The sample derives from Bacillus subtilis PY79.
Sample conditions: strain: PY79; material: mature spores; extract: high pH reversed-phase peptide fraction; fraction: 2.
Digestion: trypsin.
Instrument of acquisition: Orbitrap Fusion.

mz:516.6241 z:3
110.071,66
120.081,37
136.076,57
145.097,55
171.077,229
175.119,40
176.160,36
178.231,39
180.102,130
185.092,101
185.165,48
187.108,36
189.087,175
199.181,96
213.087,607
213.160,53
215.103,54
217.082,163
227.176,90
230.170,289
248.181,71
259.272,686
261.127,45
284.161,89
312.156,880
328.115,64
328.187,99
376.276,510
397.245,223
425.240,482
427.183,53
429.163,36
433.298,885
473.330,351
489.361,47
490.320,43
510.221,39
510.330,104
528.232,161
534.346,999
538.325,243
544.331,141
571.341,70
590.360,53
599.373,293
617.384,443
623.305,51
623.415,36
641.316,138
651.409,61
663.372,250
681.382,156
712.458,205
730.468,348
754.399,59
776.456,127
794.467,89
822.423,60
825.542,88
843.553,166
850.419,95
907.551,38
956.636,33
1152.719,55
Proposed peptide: TDPDVIILM[+15.9949]TGK[+229.1629]
Confidence in the match: 99%
Lower-ranked matches: none
PTMs: oxidation on M9 and a TMT 6/10/11-plex tag on K12; Intensity explained: 61%; Backbone bonds with an ion: 9 of 11; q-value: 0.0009; Source protein: Putative ABC transporter substrate-binding lipoprotein YhfQ (yhfQ, C0SP94); Taxon: Bacillus subtilis; Measured neutral mass: 1546.850 Da
Marked peaks:
110.071,66 ?
120.081,37 ?
136.076,57 ?
145.097,55 ?
171.077,229 ?
175.119,40 ?
176.160,36 ?
178.231,39 ?
180.102,130 ?
185.092,101 ?
185.165,48 ?
187.108,36 ?
189.087,175 a2
199.181,96 ?
213.087,607 ?
213.160,53 ?
215.103,54 ?
217.082,163 b2
227.176,90 ?
230.170,289 intact tag
248.181,71 ?
259.272,686 ?
261.127,45 ?
284.161,89 ?
312.156,880 internal PDV
328.115,64 internal DPD
328.187,99 internal DVI
376.276,510 y1
397.245,223 ?
425.240,482 internal PDVI
427.183,53 internal DPDV
429.163,36 b4
433.298,885 y2
473.330,351 ?
489.361,47 ?
490.320,43 ?
510.221,39 b5-H2O
510.330,104 ?
528.232,161 b5
534.346,999 y3
538.325,243 internal PDVII
544.331,141 ?
571.341,70 ?
590.360,53 ?
599.373,293 ?
617.384,443 y4-CH4SO
623.305,51 b6-H2O
623.415,36 ?
641.316,138 b6
651.409,61 internal PDVIIL
663.372,250 y4-H2O
681.382,156 y4
712.458,205 ?
730.468,348 y5-CH4SO
754.399,59 b7
776.456,127 y5-H2O
794.467,89 y5
822.423,60 ?
825.542,88 ?
843.553,166 y6-CH4SO
850.419,95 ?
907.551,38 y6
956.636,33 y7-CH4SO
1152.719,55 ?